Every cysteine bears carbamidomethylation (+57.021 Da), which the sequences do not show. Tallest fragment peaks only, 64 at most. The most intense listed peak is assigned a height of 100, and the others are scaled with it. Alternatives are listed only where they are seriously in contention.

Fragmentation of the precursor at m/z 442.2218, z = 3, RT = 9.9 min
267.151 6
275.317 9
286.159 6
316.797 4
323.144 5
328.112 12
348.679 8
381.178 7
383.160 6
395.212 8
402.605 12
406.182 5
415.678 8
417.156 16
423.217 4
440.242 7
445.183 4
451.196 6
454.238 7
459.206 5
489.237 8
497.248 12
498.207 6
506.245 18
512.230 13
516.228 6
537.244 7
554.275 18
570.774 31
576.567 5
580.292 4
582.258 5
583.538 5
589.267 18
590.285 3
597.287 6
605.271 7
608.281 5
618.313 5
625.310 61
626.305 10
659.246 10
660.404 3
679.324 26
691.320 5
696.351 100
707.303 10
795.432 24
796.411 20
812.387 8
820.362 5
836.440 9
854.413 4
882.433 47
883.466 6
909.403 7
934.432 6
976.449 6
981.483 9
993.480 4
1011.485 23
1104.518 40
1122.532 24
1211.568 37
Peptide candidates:
1. LAEESVAANHQR (99%)
Modified residues: none | Mass error: -7.2 ppm | Intensity explained: 60% | Residues the ladder does not order: H10-R12
Assigned peaks: int ANH (323.144), y6++ (348.679), int AEES (417.156), y3-NH3+ (423.217), y3+ (440.242), y9-H2O++ (497.248), y9++ (506.245), b5-H2O+ (512.230), y4-NH3+ (537.244), y4+ (554.275), y10++ (570.774), y11-H2O++ (597.287), y5-NH3+ (608.281), y5+ (625.310), y6-NH3+ (679.324), y6+ (696.351), y7+ (795.432), y8+ (882.433), y9-H2O+ (993.480), y9+ (1011.485), y10-H2O+ (1122.532), y11+ (1211.568)

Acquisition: Digestion protease: trypsin. The instrument used was timsTOF Pro.